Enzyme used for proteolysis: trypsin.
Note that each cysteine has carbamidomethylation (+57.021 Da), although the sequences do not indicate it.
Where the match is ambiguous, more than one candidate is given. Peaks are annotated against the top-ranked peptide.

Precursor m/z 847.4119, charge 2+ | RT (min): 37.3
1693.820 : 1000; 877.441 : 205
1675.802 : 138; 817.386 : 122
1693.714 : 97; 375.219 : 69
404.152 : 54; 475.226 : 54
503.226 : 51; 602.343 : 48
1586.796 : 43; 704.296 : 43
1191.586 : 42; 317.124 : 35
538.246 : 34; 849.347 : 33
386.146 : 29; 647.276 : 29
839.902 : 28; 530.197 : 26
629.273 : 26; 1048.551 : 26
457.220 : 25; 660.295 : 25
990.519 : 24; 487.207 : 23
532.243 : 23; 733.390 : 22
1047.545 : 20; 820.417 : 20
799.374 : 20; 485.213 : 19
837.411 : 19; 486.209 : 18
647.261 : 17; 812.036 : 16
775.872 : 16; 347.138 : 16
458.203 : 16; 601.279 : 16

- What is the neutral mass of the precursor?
  1692.809 Da, found by subtracting 1.00728 from the m/z and multiplying the difference by 2.

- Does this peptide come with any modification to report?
  Negative.

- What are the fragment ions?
  y3 375.219; y5 602.343; y6 733.390; y7 820.417; y8 877.441; y9 990.519; y10 1047.545; y12 1191.586; b3 317.124; b4 404.152; b5 503.226; b7 647.276; b8 704.296; b9 817.386; b4-H2O 386.146; b5-H2O 485.213; b7-H2O 629.273; b9-H2O 799.374; a5 475.226; p 1693.820; CSV internal 347.138; y10 iso1 1048.551

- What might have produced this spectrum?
  VGCSVGSGIGSMQVVEK
Est. probability: 99%

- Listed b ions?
  b3, b4, b5, b7, b8 and b9.

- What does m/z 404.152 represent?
  For m/z 404.152, the assignment is b4: the first 4 residues (VGCS), charge 1+.

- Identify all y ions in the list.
  y3, y5, y6, y7, y8, y9, y10 and y12.